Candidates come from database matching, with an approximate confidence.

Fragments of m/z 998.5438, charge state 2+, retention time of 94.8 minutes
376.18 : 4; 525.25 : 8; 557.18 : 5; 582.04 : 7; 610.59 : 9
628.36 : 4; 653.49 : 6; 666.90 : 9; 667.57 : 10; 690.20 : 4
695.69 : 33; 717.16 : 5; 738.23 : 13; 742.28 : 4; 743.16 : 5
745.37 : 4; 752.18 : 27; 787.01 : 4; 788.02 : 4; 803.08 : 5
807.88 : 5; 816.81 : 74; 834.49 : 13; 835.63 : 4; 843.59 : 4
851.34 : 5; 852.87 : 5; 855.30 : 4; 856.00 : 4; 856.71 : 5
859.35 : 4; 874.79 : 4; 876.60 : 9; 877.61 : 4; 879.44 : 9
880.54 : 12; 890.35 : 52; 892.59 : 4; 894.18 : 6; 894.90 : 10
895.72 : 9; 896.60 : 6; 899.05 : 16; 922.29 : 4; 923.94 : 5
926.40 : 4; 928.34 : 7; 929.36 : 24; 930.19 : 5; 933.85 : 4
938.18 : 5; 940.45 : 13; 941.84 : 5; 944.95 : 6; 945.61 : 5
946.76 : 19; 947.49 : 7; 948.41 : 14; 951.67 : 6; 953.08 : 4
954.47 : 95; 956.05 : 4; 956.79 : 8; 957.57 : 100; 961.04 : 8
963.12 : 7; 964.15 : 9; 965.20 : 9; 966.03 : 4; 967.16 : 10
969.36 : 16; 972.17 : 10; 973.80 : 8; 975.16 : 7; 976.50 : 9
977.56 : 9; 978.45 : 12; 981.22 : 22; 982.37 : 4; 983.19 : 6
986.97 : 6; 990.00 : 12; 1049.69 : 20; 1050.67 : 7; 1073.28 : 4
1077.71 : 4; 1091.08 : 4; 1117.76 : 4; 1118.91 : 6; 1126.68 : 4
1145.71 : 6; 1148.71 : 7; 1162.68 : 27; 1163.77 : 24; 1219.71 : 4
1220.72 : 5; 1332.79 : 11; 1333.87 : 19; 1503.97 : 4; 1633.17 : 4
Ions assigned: 834.49 -> y8; 947.49 -> y9 +L; 1117.76 -> y10 +K[Acetyl]; 628.36 -> b4; 879.44 -> b7 +GGH; 1049.69 -> b8 +K[Acetyl]; 1162.68 -> b9 +L; 1219.71 -> b10 +G; 1332.79 -> b11 +L; 666.90 -> b11²⁺; 695.69 -> b12²⁺ +G; 752.18 -> b13²⁺ +L; 816.81 -> b14²⁺ +E; 890.35 -> b15²⁺ +F; 954.47 -> b16²⁺ +Q; 1145.71 -> b9-NH3; 610.59 -> b10²⁺ or b4-H2O; 835.63 -> y8 13C; 1050.67 -> b8 13C; 1163.77 -> b9 13C
Best hit: [TMT6plex]-NVNAGGHK[Acetyl]LGLGLEFQA - 99%
Modifications: a TMT 6/10/11-plex tag on the N-terminus and acetylation on K8 | Elemental formula: C86[13C]4H143N24[15N]O26 | Calculated mass: 1995.0741 Da | Mass error: -0.5 ppm | Explained intensity: 40% | Measured neutral mass: 1995.073 Da

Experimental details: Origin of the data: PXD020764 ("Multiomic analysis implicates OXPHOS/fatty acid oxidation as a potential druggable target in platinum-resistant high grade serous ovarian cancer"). The specimen is from Homo sapiens. Digested with trypsin. Precursors were fragmented using CID; instrument: Orbitrap Fusion. Low-resolution MS/MS; allow 0.5 m/z on fragment masses.